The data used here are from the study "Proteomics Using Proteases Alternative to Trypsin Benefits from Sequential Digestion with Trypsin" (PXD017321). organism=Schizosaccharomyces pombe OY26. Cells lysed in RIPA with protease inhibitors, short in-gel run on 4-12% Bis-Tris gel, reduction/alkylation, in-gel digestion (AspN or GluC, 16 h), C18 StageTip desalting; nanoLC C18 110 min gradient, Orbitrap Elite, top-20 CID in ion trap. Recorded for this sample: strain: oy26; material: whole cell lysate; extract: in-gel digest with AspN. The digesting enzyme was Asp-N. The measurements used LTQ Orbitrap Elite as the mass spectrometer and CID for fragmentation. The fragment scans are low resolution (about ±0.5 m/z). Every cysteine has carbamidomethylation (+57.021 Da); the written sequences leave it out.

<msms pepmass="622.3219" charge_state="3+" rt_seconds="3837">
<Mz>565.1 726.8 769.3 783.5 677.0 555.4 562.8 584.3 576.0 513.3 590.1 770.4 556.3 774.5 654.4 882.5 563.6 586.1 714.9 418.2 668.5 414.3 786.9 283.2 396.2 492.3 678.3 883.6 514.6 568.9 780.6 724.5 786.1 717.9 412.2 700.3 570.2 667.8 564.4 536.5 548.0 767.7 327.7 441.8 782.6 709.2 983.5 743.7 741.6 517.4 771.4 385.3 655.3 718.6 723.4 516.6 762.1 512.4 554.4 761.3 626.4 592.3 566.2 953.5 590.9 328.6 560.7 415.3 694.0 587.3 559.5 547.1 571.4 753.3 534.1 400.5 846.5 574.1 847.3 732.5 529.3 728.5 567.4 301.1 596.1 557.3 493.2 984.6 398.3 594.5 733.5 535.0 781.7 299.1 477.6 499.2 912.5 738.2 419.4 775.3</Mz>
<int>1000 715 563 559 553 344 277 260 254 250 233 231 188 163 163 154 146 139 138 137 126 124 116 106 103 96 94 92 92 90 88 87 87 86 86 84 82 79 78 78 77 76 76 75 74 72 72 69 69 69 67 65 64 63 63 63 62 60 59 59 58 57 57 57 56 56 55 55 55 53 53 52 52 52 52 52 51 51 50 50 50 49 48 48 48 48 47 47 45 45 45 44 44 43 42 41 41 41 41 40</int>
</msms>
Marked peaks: y3 at 418.2, y4 at 555.4, y5 at 654.4, y6 at 769.3, y7 at 882.5, y8 at 953.5, y10²⁺ at 562.8, y12²⁺ at 677.0, y13²⁺ at 726.8, y15³⁺ at 565.1, y16³⁺ at 584.3, b3 at 301.1, b4 at 414.3, b5 at 513.3, b6 at 626.4, b9 at 912.5, b10 at 983.5, b10²⁺ at 492.3, b14²⁺ at 724.5, b3-H2O at 283.2, b4-H2O at 396.2, b7-H2O at 723.4, y5 13C at 655.3, y6 13C at 770.4, y7 13C at 883.6, b10 13C at 984.6
Ranked matches:
1. DGKLVIDGNAIDVHNER (99%)
Modifications: none | Chemical formula: C78H129N25O28 | Error: -0.0 ppm | Matched intensity: 49% | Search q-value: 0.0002 | Protein match: Glyceraldehyde-3-phosphate dehydrogenase 1 (tdh1, P78958) | Protein's organism: Schizosaccharomyces pombe | Neutral mass: 1863.944 Da | Order taken from the database: G8-N9, N15-R17